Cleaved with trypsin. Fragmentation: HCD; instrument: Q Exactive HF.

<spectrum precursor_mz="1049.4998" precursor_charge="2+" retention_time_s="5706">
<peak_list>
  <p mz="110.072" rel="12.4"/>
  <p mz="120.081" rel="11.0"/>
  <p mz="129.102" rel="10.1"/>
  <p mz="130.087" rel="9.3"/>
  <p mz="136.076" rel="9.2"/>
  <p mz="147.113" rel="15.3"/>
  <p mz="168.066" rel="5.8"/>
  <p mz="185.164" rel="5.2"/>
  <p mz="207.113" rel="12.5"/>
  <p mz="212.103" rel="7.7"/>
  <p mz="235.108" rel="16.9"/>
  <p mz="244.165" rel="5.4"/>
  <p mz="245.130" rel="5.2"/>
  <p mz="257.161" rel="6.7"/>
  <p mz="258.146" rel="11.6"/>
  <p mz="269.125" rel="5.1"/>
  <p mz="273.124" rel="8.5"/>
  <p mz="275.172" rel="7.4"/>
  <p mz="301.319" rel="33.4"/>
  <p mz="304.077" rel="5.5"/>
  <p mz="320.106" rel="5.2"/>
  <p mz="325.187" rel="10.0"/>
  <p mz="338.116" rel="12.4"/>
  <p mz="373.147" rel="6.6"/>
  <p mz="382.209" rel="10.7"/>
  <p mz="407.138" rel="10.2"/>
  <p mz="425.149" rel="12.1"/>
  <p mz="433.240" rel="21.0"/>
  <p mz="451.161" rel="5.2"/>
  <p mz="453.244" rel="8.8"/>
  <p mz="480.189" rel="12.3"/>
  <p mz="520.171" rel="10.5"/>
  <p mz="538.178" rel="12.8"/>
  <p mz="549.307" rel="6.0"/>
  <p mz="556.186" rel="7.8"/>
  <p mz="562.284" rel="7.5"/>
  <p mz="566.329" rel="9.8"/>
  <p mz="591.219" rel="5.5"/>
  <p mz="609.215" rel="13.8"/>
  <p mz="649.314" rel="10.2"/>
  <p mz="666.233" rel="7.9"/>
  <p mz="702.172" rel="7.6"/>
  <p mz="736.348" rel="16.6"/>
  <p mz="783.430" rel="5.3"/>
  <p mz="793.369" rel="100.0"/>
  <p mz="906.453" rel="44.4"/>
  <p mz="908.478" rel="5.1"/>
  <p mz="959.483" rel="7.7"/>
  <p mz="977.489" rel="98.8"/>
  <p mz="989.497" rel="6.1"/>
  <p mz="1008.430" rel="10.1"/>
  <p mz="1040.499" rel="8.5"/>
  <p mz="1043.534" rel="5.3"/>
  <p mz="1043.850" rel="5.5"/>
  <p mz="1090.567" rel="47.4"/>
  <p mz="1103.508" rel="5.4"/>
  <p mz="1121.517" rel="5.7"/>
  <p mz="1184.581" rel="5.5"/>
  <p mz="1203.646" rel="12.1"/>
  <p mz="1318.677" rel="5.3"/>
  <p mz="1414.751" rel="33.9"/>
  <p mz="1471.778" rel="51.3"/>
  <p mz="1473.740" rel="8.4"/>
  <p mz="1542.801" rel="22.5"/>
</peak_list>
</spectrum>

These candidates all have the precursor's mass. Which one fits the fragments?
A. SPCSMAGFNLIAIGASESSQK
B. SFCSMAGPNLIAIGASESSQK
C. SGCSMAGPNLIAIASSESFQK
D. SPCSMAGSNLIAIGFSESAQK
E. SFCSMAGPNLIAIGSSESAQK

E fits best. Matching the b and y ions to the spectrum gives 10 for A, 17 for B, 3 for C, 5 for D and 20 for E.

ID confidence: 99%
Assigned peaks: 120.081 (imm F), 129.102 (y1-18), 130.087 (y1-17), 147.113 (y1), 207.113 (a2), 212.103 (int(PN)), 235.108 (b2), 257.161 (y2-18), 258.146 (y2-17), 269.125 (int(GPN)), 275.172 (y2), 320.106 (b3-18), 325.187 (int(PNL)), 338.116 (b3), 382.209 (int(GPNL)), 407.138 (b4-18), 425.149 (b4), 433.240 (y4), 538.178 (b5-18), 556.186 (b5), 562.284 (y5), 609.215 (b6-18), 649.314 (y6), 666.233 (b7-18), 736.348 (y7), 793.369 (y8), 906.453 (y9), 959.483 (y10-18), 977.489 (y10), 1008.430 (b10), 1040.499 (p-18^2), 1090.567 (y11), 1103.508 (b11-18), 1121.517 (b11), 1203.646 (y12), 1414.751 (y14), 1471.778 (y15), 1542.801 (y16)